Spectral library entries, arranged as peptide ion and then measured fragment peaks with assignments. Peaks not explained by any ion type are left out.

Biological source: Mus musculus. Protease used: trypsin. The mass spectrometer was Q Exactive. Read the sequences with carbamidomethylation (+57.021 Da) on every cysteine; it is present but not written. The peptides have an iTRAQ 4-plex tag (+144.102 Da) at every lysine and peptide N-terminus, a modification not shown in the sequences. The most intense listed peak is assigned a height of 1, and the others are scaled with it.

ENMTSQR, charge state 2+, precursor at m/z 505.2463
145.108[0.72] (tag ion)
158.092[0.19] (y1-17)
175.119[0.97] (y1)
246.156[0.33] (a1)
274.152[0.41] (b1)
286.151[0.16] (y2-17)
388.195[0.28] (b2)
390.209[0.20] (y3)
491.254[0.26] (y4)
496.736[0.16] (p-17(2+))
519.236[0.28] (b3)
602.275[0.25] (b4-18)
622.300[0.50] (y5)
736.336[1.00] (y6)
ID confidence: 99%